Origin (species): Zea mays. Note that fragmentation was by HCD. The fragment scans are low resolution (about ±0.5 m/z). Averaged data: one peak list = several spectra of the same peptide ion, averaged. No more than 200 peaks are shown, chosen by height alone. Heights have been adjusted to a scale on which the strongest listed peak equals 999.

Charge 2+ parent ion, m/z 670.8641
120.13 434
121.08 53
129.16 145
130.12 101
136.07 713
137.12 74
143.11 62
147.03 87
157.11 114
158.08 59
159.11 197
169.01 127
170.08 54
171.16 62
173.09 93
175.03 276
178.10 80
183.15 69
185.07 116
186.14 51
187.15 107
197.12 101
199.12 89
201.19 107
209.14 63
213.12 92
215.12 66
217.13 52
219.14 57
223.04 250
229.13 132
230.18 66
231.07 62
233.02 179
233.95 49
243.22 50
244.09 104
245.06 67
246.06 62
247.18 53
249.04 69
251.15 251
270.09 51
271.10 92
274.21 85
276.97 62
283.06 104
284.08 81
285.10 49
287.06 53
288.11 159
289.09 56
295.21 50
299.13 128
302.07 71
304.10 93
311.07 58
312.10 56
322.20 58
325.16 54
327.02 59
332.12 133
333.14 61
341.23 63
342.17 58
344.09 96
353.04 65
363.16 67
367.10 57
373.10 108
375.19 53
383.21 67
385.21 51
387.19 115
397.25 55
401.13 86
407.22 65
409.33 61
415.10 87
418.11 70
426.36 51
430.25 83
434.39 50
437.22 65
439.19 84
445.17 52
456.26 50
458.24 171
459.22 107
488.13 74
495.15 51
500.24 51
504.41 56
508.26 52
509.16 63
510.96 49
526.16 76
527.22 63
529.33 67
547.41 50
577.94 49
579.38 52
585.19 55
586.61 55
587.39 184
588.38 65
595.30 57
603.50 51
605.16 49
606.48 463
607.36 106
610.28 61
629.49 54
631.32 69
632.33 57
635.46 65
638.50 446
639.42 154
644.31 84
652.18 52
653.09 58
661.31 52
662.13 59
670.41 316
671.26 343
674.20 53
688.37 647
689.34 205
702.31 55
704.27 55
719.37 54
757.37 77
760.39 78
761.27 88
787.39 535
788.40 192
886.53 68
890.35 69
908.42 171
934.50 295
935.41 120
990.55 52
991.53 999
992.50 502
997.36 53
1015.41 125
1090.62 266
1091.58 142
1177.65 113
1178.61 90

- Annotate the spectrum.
  175.03 y1+, 288.11 y2+, 387.19 y3+, 458.24 y4+, 587.39 y5+, 688.37 y6+, 787.39 y7+, 934.50 y8+, 991.53 y9+, 1090.62 y10+, 1177.65 y11+, 251.15 b2+, 407.22 b4+, 157.11 y1-H2O+, 233.02 b2-H2O+, 332.12 b3-H2O+, 223.04 a2+, 322.20 a3+, 120.13 F immonium, 588.38 y5+ 13C, 689.34 y6+ 13C, 788.40 y7+ 13C, 935.41 y8+ 13C, 992.50 y9+ 13C, 1091.58 y10+ 13C, 1178.61 y11+ 13C

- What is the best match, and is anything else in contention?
  YSVGFVTEAVLR
Assignment confidence: high, 99%